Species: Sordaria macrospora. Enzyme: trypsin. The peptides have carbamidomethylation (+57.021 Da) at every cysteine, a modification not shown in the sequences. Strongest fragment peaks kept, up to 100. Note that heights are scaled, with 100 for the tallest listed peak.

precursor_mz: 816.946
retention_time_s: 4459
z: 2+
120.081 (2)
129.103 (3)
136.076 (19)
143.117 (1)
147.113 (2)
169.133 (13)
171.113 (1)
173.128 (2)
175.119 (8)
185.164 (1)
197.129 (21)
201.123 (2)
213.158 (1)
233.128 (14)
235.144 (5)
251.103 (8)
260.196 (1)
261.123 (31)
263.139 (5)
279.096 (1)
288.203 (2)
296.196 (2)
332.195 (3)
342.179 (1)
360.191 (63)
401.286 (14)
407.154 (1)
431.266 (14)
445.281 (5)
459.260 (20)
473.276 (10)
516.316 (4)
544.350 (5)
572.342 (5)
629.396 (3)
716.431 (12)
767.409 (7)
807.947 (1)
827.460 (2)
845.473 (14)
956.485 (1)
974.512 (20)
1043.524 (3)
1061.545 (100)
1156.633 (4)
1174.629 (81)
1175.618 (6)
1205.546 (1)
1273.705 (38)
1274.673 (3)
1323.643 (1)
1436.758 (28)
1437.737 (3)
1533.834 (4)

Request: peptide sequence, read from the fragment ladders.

Charge 2+ and m/z 816.946 put the neutral mass of the precursor at 1631.877 Da.

y series, C-terminal end first, starting from the mass of water plus a proton (19.018):
y1 175.119: +156.101 = R
y2 288.203: +113.084 = L/I
y3 401.286: +113.083 = L/I
y4 516.316: +115.030 = D
y5 629.396: +113.080 = L/I
y6 716.431: +87.035 = S
y7 845.473: +129.042 = E
y8 974.512: +129.039 = E
y9 1061.545: +87.033 = S
y10 1174.629: +113.084 = L/I
y11 1273.705: +99.076 = V
y12 1436.758: +163.053 = Y
From the end of the y ladder to the whole peptide (MH+): 196.13 = tentatively P + V, order unknown

b ladder from the N-terminus, baseline proton = 1.007:
b2 197.129: +196.122 = tentatively P + V, order unknown
b3 360.191: +163.062 = Y
b4 459.260: +99.069 = V
b5 572.342: +113.082 = L/I

So far the sequence reads <196.122>YVLSEESLDLLR, with masses in place of the unread parts. L stands for leucine or isoleucine, which have the same mass.

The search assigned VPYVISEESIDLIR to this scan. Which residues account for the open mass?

196.122 = VP (calculated 196.121)
Its calculated mass is 1631.877 Da, and the precursor gives 1631.877.

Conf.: very high, 99%
Interpreted peaks: 175.119 (y1), 288.203 (y2), 401.286 (y3), 516.316 (y4), 629.396 (y5), 716.431 (y6), 845.473 (y7), 974.512 (y8), 1061.545 (y9), 1174.629 (y10), 1273.705 (y11), 1436.758 (y12), 767.409 (y13^2), 197.129 (b2), 360.191 (b3), 459.260 (b4), 572.342 (b5), 827.460 (y7-H2O), 1043.524 (y9-H2O), 342.179 (b3-H2O), 169.133 (a2), 332.195 (a3), 431.266 (a4), 544.350 (a5), 807.947 (parent-H2O^2), 173.128 (internal IS-CO), 185.164 (internal VI-CO), 201.123 (internal IS), 213.158 (internal VI), 233.128 (internal PY-CO), 235.144 (internal YV-CO), 261.123 (internal PY), 263.139 (internal YV), 473.276 (internal PYVI), 136.076 (Y immonium)